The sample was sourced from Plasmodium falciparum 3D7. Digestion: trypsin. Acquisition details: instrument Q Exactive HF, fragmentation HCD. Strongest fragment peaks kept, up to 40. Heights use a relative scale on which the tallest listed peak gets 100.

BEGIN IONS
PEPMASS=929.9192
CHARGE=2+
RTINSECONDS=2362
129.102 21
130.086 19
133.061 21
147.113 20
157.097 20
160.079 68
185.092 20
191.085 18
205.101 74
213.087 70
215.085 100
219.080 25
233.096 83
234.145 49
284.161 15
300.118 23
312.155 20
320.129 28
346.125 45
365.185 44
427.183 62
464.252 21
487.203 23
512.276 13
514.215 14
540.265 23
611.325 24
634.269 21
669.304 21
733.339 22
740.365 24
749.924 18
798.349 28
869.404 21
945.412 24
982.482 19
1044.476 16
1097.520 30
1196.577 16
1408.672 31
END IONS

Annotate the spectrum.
{"147.113": "y1 +K", "234.145": "y2 +S", "365.185": "y3 +M", "464.252": "y4 +V", "611.325": "y5 +F", "740.365": "y6 +E", "869.404": "y7 +E", "982.482": "y8 +L", "1097.520": "y9 +D", "1196.577": "y10 +V", "1408.672": "y12 +PD", "233.096": "b2 +MT", "129.102": "y1-H2O", "130.086": "y1-NH3", "540.265": "y9-H2O^2+", "215.085": "b2-H2O", "346.125": "b3-H2O", "205.101": "a2", "157.097": "internal-SP-CO", "185.092": "internal-SP", "191.085": "internal-MS-CO", "213.087": "internal-PD", "219.080": "internal-MS", "300.118": "internal-SPD", "312.155": "internal-PDV", "320.129": "internal-TMS", "427.183": "internal-PDVD", "487.203": "internal-DLEE", "669.304": "internal-PDVDLE"}

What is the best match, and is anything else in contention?
MTMSPDVDLEEFVMSK (secure, 99%)